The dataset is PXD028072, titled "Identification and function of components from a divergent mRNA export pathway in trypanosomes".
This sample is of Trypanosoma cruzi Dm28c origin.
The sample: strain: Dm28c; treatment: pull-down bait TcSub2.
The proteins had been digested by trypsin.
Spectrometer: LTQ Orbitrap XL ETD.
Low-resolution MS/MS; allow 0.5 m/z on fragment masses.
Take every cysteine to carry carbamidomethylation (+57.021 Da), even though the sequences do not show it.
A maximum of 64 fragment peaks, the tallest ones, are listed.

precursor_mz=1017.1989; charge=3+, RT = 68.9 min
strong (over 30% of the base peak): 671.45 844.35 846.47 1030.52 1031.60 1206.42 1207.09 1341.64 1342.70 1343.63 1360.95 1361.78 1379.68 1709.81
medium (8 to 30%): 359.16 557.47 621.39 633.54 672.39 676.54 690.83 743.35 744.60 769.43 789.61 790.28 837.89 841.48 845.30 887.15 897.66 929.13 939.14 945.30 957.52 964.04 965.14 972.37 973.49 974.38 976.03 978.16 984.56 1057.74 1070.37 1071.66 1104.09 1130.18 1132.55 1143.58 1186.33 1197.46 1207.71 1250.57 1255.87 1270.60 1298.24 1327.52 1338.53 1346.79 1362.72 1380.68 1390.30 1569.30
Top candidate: ESIPIVPTVHYNMGGIPTLWTGEVVSPR
Estimated probability: 99%
Competing matches: nothing close
Monoisotopic mass: 3048.5743 Da | Precursor error: +0.2 ppm | Source protein: Succinate dehydrogenase [ubiquinone] flavoprotein subunit, mitochondrial (TCDM_06962, V5BFJ9) | Stretches of unproven order: E1-I3, P4-I5, P7-V9, H10-I16, P17-T18, G22-E23, S26-R28
Interpreted peaks: [(359.16, "y_3"), (557.47, "y_5"), (743.35, "y_7"), (844.35, "y_8"), (1030.52, "y_9"), (1143.58, "y_10"), (1341.64, "y_12"), (671.45, "y_12++"), (1057.74, "y_19++"), (1206.42, "y_22++"), (1255.87, "y_23++"), (1360.95, "y_25++"), (841.48, "y_16-H2O++"), (621.39, "b_6-H2O"), (845.30, "y_8 iso1"), (1342.70, "y_12 iso1")]